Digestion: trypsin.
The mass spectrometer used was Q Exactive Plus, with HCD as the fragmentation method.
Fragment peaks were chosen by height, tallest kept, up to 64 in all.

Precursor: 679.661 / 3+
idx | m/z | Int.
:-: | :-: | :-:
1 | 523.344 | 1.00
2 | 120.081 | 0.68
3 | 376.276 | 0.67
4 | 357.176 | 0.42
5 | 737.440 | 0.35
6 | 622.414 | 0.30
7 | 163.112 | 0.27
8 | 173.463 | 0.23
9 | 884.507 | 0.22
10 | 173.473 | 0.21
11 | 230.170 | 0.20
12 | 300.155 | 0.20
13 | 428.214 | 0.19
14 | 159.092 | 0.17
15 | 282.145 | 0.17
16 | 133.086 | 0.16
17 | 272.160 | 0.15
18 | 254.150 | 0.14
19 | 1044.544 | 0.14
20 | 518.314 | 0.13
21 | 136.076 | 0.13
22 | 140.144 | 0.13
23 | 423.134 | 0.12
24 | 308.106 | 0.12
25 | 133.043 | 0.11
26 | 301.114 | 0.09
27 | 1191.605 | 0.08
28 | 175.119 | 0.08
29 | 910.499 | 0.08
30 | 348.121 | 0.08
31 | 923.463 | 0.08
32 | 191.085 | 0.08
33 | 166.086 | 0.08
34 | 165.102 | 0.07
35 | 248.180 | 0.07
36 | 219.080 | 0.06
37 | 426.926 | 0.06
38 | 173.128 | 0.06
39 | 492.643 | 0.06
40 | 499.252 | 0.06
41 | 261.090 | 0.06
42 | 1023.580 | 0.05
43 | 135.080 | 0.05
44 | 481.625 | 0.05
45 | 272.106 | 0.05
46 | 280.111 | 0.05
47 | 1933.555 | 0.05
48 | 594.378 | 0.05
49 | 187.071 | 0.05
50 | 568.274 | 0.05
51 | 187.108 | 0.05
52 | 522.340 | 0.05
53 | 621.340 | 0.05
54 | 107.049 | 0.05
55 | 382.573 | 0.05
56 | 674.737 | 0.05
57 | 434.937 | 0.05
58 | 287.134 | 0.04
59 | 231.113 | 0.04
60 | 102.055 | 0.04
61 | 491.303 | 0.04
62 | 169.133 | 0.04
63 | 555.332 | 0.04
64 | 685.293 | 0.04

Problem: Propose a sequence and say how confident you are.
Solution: (ac)-GSIGAASMEFC(cam)FDVFK(tmt)
Estimated probability: 99%
Could also be: -

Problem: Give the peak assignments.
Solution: 102.055 imm E | 120.081 imm F | 133.043 imm C(cam) | 187.071 b2 | 191.085 int(SM-CO) | 219.080 int(SM) | 230.170 intact tag | 261.090 int(ME) | 272.160 a3 | 280.111 int(FC(cam)-CO) | 282.145 b3-H2O | 287.134 int(GAAS) | 300.155 b3 | 308.106 int(FC(cam)) | 348.121 int(SME) | 357.176 b4 | 376.276 y1 | 423.134 int(C(cam)FD) | 428.214 b5 | 499.252 b6 | 523.344 y2 | 568.274 b7-H2O | 622.414 y3 | 737.440 y4 | 884.507 y5 | 1044.544 y6 | 1191.605 y7